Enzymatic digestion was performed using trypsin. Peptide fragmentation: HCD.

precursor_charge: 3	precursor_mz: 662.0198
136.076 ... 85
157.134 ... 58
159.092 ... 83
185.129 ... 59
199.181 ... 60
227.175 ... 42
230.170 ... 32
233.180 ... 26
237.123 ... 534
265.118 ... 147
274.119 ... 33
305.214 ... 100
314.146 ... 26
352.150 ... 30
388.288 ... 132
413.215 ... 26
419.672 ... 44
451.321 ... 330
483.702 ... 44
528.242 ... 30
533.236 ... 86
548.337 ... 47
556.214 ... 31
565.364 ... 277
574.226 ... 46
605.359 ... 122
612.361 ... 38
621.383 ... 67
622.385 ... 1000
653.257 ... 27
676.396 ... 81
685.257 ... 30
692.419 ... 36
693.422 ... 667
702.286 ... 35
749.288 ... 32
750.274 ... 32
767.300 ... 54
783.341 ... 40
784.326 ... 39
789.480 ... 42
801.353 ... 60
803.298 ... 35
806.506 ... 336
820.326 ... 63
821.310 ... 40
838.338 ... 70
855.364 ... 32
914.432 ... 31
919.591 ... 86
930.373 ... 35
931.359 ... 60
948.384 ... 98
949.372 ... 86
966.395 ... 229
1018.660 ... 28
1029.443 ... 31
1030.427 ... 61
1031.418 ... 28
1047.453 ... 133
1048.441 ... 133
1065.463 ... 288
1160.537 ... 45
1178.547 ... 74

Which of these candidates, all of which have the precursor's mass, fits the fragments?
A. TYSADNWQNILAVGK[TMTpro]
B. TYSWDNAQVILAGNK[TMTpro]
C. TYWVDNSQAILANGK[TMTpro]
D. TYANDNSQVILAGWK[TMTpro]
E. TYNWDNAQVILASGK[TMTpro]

Result: B, TYSWDNAQVILAGNK[TMTpro]. The matched b and y ions number 6 for A, 15 for B, 8 for C, 2 for D and 2 for E.

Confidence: near certain
Ion assignments: 451.321 y1 | 565.364 y2 | 622.385 y3 | 693.422 y4 | 806.506 y5 | 919.591 y6 | 1018.660 y7 | 265.118 b2 | 352.150 b3 | 653.257 b5 | 767.300 b6 | 838.338 b7 | 966.395 b8 | 1065.463 b9 | 1178.547 b10 | 548.337 y2-NH3 | 605.359 y3-NH3 | 676.396 y4-NH3 | 789.480 y5-NH3 | 749.288 b6-H2O | 750.274 b6-NH3 | 820.326 b7-H2O | 821.310 b7-NH3 | 948.384 b8-H2O | 949.372 b8-NH3 | 1047.453 b9-H2O | 1048.441 b9-NH3 | 1160.537 b10-H2O | 237.123 a2 | 157.134 int. LA-CO | 185.129 int. LA | 199.181 int. IL-CO | 227.175 int. IL | 274.119 int. SW | 314.146 int. NAQ | 413.215 int. NAQV | 136.076 immonium Y | 159.092 immonium W | 305.214 tag ion